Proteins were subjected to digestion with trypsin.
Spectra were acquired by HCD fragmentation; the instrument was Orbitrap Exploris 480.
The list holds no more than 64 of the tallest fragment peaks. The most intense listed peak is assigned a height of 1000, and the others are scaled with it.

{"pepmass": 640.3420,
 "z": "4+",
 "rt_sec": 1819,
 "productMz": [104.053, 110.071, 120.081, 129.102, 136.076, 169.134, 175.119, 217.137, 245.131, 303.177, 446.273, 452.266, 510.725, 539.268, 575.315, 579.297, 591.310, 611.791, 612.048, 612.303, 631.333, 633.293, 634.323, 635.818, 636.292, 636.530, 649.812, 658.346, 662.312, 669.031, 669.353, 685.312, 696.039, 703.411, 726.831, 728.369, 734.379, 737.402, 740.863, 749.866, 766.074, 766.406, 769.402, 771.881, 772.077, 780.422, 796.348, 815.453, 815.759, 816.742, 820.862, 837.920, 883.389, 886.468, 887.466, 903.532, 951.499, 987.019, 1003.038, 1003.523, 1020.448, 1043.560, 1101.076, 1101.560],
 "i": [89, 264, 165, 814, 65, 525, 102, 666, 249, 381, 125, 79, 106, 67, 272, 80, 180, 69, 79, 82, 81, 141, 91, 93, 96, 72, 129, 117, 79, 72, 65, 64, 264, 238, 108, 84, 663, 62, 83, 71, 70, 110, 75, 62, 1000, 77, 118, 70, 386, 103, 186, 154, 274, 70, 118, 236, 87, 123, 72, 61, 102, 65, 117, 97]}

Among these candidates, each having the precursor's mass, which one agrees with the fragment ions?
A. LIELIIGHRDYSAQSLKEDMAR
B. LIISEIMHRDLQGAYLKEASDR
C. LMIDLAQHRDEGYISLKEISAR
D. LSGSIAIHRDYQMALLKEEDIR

C; LMIDLAQHRDEGYISLKEISAR.

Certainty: secure
Fragment assignments: y1 (175.119); y4 (446.273); y5 (575.315); y6 (703.411); y8 (903.532); y8(2+) (452.266); y15(2+) (887.466); y16(2+) (951.499); y17(2+) (987.019); y17(3+) (658.346); y18(2+) (1043.560); y18(3+) (696.039); y19(2+) (1101.076); y19(3+) (734.379); y20(3+) (772.077); y21(3+) (815.759); b2 (245.131); b13(2+) (771.881); a2 (217.137); M immonium (104.053); H immonium (110.071); Y immonium (136.076)